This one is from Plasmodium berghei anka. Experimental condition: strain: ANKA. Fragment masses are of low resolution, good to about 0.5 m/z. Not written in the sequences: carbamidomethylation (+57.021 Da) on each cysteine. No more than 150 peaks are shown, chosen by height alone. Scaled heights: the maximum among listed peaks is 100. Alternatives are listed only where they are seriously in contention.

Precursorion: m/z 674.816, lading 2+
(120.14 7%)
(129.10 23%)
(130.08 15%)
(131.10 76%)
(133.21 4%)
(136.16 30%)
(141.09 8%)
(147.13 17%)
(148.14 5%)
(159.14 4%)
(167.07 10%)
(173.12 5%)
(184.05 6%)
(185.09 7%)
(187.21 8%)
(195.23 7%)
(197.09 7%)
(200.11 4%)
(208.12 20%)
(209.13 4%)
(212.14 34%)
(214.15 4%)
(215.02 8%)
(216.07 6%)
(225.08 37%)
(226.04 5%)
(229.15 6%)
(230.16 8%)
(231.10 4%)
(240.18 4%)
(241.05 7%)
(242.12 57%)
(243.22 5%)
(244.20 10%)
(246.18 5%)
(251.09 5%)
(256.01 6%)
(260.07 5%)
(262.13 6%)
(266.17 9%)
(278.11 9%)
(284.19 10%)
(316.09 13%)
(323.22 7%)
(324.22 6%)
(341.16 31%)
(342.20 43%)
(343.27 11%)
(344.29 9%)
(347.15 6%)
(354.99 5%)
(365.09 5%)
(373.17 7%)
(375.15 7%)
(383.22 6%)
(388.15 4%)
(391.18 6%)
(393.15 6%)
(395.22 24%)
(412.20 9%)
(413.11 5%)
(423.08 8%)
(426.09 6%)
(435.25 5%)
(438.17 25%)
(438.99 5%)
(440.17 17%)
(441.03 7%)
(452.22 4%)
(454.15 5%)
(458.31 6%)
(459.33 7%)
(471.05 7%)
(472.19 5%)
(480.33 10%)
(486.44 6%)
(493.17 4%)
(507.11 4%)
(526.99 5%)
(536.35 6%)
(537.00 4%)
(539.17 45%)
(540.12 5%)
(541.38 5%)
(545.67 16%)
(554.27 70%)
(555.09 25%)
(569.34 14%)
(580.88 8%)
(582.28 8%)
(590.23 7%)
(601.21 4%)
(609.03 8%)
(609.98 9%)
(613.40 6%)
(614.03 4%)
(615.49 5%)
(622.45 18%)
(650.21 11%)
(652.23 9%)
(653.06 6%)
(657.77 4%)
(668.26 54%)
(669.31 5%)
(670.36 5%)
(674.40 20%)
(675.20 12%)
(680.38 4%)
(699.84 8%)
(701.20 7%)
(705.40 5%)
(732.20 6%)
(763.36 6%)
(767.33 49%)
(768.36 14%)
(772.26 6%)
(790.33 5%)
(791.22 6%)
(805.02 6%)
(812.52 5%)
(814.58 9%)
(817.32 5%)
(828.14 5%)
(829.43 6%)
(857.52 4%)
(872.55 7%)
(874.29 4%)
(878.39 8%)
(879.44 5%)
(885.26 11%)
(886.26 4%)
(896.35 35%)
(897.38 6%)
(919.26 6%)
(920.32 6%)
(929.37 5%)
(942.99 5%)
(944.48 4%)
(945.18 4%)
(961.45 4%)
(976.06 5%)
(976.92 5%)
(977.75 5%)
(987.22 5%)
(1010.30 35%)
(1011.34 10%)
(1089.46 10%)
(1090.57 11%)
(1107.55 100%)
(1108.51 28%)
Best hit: LQPNEVETCMK
Confidence: 99%
Close rivals: n/a
Theoretical neutral mass: 1347.6163 Da | Share of listed intensity explained: 39% | Cleavages seen: 9 of 10 | Precursor neutral mass: 1347.617 Da | Stretches of unproven order: L1-Q2
Ions assigned: 129.10 y1-H2O, 147.13 y1, 214.15 a2, 225.08 b2-NH3, 242.12 b2, 278.11 y2, 435.25 b4-H2O, 438.17 y3, 438.99 y3 M+1, 539.17 y4, 540.12 y4 M+1, 554.27 y9(2+), 582.28 b5, 650.21 y5-H2O, 668.26 y5, 669.31 y5 M+1, 767.33 y6, 768.36 y6 M+1, 878.39 y7-H2O, 879.44 y7-H2O M+1, 896.35 y7, 897.38 y7 M+1, 1010.30 y8, 1011.34 y8 M+1, 1089.46 y9-H2O, 1107.55 y9, 1108.51 y9 M+1